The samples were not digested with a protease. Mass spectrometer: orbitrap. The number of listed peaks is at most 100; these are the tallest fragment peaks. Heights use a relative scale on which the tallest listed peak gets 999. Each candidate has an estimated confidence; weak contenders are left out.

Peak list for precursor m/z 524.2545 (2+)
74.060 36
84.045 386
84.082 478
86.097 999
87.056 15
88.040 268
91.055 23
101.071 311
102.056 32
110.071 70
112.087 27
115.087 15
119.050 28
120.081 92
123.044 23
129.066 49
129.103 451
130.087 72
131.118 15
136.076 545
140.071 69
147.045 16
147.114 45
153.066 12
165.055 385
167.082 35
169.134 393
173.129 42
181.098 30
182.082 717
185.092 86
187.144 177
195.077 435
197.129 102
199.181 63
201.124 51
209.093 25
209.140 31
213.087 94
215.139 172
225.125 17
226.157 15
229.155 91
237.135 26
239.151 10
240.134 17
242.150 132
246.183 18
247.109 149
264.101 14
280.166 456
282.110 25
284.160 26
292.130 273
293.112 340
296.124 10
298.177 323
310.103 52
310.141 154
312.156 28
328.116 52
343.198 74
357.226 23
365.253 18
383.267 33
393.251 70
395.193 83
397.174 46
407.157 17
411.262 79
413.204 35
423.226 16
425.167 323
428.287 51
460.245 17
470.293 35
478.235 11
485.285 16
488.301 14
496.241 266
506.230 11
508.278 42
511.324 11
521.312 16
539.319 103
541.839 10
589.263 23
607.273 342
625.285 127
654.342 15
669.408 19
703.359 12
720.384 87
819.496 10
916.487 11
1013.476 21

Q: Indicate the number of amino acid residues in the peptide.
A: It has 9 residues.

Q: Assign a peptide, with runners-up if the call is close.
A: [-17.0265]-QTDPVTLQY
ID confidence: 0.99

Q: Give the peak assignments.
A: y1 182.082, y2 310.141, y3 423.226, b2 213.087, b3 328.116, b4 425.167, b6 625.285, y2-H2O 292.130, y2-NH3 293.112, b2-H2O 195.077, b3-H2O 310.103, b4-H2O 407.157, b5-H2O 506.230, b6-H2O 607.273, a1 84.045, a2 185.092, a4 397.174, int. PV-CO 169.134, int. VT-CO 173.129, int. TL-CO 187.144, int. PV 197.129, int. VT 201.124, int. TL 215.139, int. LQ 242.150, int. PVT-H2O 280.166, int. PVT 298.177, int. DPV 312.156, int. TLQ 343.198, int. PVTL 411.262, int. TDPV 413.204, int. PVTLQ 539.319, Imm-T 74.060, Imm-L/I 86.097, Imm-D 88.040, Imm-Q 101.071, Imm-Y 136.076

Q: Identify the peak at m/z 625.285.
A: For m/z 625.285, the assignment is b6: the first 6 residues (QTDPVT), charge 1+.

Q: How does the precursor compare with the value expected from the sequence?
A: Referenced to the computed m/z of 524.2533, the error is +2.3 ppm.